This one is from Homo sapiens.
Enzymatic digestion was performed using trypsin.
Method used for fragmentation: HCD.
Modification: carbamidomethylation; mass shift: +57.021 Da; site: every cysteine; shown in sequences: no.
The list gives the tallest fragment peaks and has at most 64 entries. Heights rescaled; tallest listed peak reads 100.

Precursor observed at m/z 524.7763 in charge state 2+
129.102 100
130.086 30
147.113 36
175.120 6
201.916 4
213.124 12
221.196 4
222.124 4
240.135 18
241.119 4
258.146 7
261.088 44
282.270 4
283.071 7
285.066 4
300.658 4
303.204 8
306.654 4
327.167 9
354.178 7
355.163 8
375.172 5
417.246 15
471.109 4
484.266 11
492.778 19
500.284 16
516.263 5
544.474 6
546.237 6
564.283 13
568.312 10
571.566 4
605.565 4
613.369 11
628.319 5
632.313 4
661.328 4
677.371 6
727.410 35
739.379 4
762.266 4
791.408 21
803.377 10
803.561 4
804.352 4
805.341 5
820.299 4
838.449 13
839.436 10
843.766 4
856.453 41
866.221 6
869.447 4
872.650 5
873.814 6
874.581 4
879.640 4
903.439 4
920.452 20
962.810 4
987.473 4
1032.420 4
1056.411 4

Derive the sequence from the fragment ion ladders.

Precursor at m/z 524.7763 and 2+, hence neutral mass 1047.538 Da.

Start at 19.018 (water plus a proton) and follow the y series from the C-terminus:
y1 147.113: +128.095 = K
y 303.204: +156.091 = perhaps R, or G + V (order unknown)
y 417.246: +114.042 = N
y 564.283: +147.037 = M(+15.99)
y 677.371: +113.088 = L/I
y 791.408: +114.037 = N
y 920.452: +129.044 = E
MH+ - last y ion: 128.09 = K

b series, N-terminal residue first, counted from a proton (1.007):
b2 258.146: +257.139 = perhaps E + K, or R + T (order unknown)
b 632.313: +374.167 = a stretch of undetermined residues
b 803.377: +171.064 = perhaps G + N (order unknown)
Mass difference, last b ion to MH+ minus H2O: 227.16 = perhaps A + R, or K + V (order unknown)

Joining the ladders at b 803.377 and y 303.204: 57.03 = G
Joining the ladders at b 803.377 and y 147.113: 99.06 = V

The match is KENLM[Oxidation]NGVK (calculated mass 1047.538 Da). The ladders do not distinguish L from I.

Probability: 99%
Ions assigned: 129.102 -> y1-H2O; 130.086 -> y1-NH3; 147.113 -> y1; 240.135 -> b2-H2O; 241.119 -> b2-NH3; 258.146 -> b2; 303.204 -> y3; 354.178 -> b3-H2O; 355.163 -> b3-NH3; 375.172 -> int. NLM[Oxidation]; 417.246 -> y4; 492.778 -> precursor-CH4SO++; 500.284 -> y5-CH4SO; 516.263 -> precursor-NH3++; 564.283 -> y5; 568.312 -> b5-CH4SO; 613.369 -> y6-CH4SO; 632.313 -> b5; 677.371 -> y6; 727.410 -> y7-CH4SO; 739.379 -> b7-CH4SO; 791.408 -> y7; 803.377 -> b7; 838.449 -> b8-CH4SO; 856.453 -> y8-CH4SO; 920.452 -> y8